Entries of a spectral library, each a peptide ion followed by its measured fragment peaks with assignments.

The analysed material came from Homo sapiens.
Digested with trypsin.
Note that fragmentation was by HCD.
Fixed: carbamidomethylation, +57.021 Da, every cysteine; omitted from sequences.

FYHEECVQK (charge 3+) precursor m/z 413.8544
110.072 20 imm. H
116.017 2
120.081 100 imm. F
129.066 3
129.103 24 y1-H2O+
130.087 10 y1-NH3+
133.043 6 imm. C(cam)
136.076 12 imm. Y
147.113 15 y1+
166.061 7
169.134 5
173.129 2
175.119 6
183.149 2
197.129 6
218.150 4
228.113 2
228.135 3 int. VQ
232.112 3
235.119 3
239.151 3
240.134 5
251.151 3
257.161 7 y2-H2O+
258.145 12 y2-NH3+
262.152 3
267.110 5 int. HE
268.166 3
273.135 7 int. YH-CO
275.172 7 y2+
283.145 3 a2+
284.104 7
301.130 25 int. YH
315.203 17
319.173 7
343.173 4
374.241 5 y3+
385.230 2
386.214 5
396.152 2 int. HEE
396.262 4
401.113 3
426.284 4
427.286 5
430.175 6 int. YHE
434.200 3
448.199 7 b3+
465.219 2
534.272 6 y4+
556.182 2 int. HEEC
559.217 4 int. YHEE
571.261 4
577.243 3 b4+
599.334 2
655.250 2
663.315 5 y5+
706.284 4 b5+
719.246 4
774.343 3 y6-H2O+
775.324 4 y6-NH3+
781.398 2
792.357 13 y6+
818.315 3
866.314 3 b6+
Probability correct: 99%

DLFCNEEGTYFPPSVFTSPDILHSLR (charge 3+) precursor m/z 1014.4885
101.072 6
102.056 4 imm. E
110.072 6 imm. H
120.081 53 imm. F
129.103 8
133.044 7 imm. C(cam)
136.076 17 imm. Y
147.113 7
157.134 5
165.103 5
173.129 4
175.119 9 y1+
185.092 4 int. PS
185.129 4
197.129 4
201.124 25 a2+
215.140 4
229.119 21 b2+
242.150 4
244.093 4 int. NE
245.129 4 int. FP
275.082 5 int. CN
282.147 6 int. PPS
283.145 4
313.189 6 y5++
363.205 6
375.235 5 y3+
376.189 10 b3+
381.213 5 int. PPSV
404.124 5 int. CNE
475.777 6 y8++
512.302 5 y4+
519.292 4 y9++
625.378 4 y5+
629.322 4
636.300 8
643.348 7 y11++
650.348 6
738.469 5 y6+
779.301 5 b6+
784.913 6 y14++
785.434 7
824.941 5 y15-NH3++
833.454 100 y15++
906.989 10 y16++
917.454 4
950.540 20 y8+
967.987 53
1018.507 8
1037.583 11 y9+
1039.548 4
1047.581 4
1111.494 7
1138.626 12 y10+
1146.650 4
1211.492 4
1285.688 16 y11+
1299.679 8
1369.635 6
1384.768 8 y12+
1568.849 12 y14+
1665.901 17 y15+
1668.862 4
2867.891 5
Probability correct: 99%

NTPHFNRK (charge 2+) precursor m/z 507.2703
101.072 3
110.072 36 imm. H
112.087 6 imm. R-NH3
115.087 3
117.103 2
120.081 7 imm. F
126.055 3
128.082 6
129.066 9
129.103 14 y1-H2O+
130.087 7 y1-NH3+
143.082 18
147.112 11 y1+
155.092 6
158.092 7
166.061 8
170.093 2
171.077 20
173.092 3
175.119 21
188.103 41 a2+
198.087 4 b2-H2O+
207.124 4 int. PH-CO
216.099 16 b2+
234.144 7
235.120 22 int. PH
244.165 6
249.098 3
258.144 3
266.125 10
287.148 3
303.210 3 y2+
305.160 3
322.187 26
335.675 15
351.197 35 y5++
390.715 6
399.722 100 y6++
417.254 9 y3+
433.226 7
434.214 2 b7++
436.230 3
441.242 3 y7-H2O++
443.214 3
444.243 9
446.733 3
468.231 3
485.260 3
488.747 2
489.750 7
490.247 8
491.225 3
496.245 2
498.267 21 precursor-H2O++
498.759 22 precursor-NH3++
502.612 3
564.328 31 y4+
573.290 3
670.341 15
701.383 21 y5+
746.397 7
781.415 6 y6-NH3+
785.397 3
798.437 59 y6+
Probability correct: 99%

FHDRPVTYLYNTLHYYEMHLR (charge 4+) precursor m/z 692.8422
110.072 88 imm. H
120.081 32 imm. F
136.076 63 imm. Y
166.062 15
175.119 20 y1+
212.119 9
249.161 10
257.140 17 a2+
268.108 23
273.135 10 int. HY-CO
278.114 10 int. YN
285.135 56 b2+
288.204 9 y2+
301.130 14 int. HY
361.151 8
362.699 13
376.696 14 b6++
418.215 9 b7-H2O++
425.262 10 y3+
427.220 21 b7++
494.755 13
499.747 11 b8-H2O++
508.753 35 b8++
551.297 11
556.310 24 y4+
565.295 29 b9++
574.770 51 y8++
586.631 13 b14+++
629.304 9
631.310 9 y9++
646.827 14 b10++
656.076 52 y20++++
656.326 76 y20++++ 13C
656.575 53 y20++++ 13C2
680.838 8
681.339 9
681.839 13 y10++
684.334 8
685.346 27 y5+
688.342 10 precursor-H2O++++
688.589 8 precursor-NH3++++
688.839 10 precursor-NH3++++ 13C
703.847 15 b11++
732.366 11
737.376 10
738.858 21 y11++
745.365 18 b12-H2O++
745.866 19 b12-NH3++
752.384 10 b6+
754.372 18 b12++
790.402 14 y18+++
820.389 48 y12++
828.745 48 y19+++
835.422 24 b7-H2O+
848.410 81 y6+
853.435 8 b7+
874.426 12 y20+++
876.932 22 y13++
958.467 11 y14++
1009.494 13
1011.474 100 y7+
1016.498 25 b8+
1129.583 23 b9+
1148.533 51 y8+
Probability correct: 99%